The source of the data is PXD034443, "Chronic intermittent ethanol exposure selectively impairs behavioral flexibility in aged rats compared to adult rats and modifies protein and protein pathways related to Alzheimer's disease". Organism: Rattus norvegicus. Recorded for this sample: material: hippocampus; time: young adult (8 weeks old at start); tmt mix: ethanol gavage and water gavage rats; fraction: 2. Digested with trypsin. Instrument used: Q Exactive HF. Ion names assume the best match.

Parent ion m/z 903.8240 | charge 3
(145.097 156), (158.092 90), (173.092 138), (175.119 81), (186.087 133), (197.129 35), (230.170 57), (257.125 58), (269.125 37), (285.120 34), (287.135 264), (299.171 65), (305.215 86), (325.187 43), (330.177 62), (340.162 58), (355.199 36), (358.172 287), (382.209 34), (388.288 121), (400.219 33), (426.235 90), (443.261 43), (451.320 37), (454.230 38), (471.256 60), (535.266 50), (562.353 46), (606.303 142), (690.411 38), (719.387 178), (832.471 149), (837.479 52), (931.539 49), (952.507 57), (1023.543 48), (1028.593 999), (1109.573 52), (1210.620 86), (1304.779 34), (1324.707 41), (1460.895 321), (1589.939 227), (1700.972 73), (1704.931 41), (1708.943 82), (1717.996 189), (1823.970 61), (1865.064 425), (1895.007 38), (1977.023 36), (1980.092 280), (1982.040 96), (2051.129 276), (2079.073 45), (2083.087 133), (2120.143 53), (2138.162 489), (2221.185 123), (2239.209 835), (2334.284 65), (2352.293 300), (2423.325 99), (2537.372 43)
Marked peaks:
| m/z | ion |
|---|---|
| 145.097 | a2 |
| 158.092 | y1-17 |
| 173.092 | b2 |
| 175.119 | y1 |
| 186.087 | int AN |
| 197.129 | int PV |
| 257.125 | int ANA |
| 269.125 | b3-18 |
| 287.135 | b3 |
| 299.171 | int NAL |
| 305.215 | cleaved tag |
| 330.177 | a4 |
| 340.162 | b4-18 |
| 358.172 | b4 |
| 400.219 | int NALT |
| 443.261 | a5 |
| 454.230 | b5-17 |
| 471.256 | b5 |
| 535.266 | y4 |
| 562.353 | int EK(tmtpro) |
| 606.303 | y5 |
| 690.411 | int QEK(tmtpro) |
| 719.387 | y6 |
| 832.471 | y7 |
| 837.479 | int FQEK(tmtpro) |
| 931.539 | y8 |
| 1028.593 | y9 |
| 1460.895 | y10 |
| 1589.939 | y11 |
| 1700.972 | y12-17 |
| 1717.996 | y12 |
| 1865.064 | y13 |
| 1980.092 | y14 |
| 2051.129 | y15 |
| 2120.143 | y16-18 |
| 2138.162 | y16 |
| 2221.185 | y17-18 |
| 2239.209 | y17 |
| 2334.284 | y18-18 |
| 2352.293 | y18 |
| 2423.325 | y19 |
| 2537.372 | y20 |
First choice: TANALTSADFQEK(tmtpro)PVIIASC(cam)LR 0.99
Modifications: a TMTpro tag on K13 and carbamidomethylation on C20; Theoretical neutral mass: 2708.4492 Da; Error: +0.4 ppm; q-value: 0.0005; Neutral mass: 2708.450 Da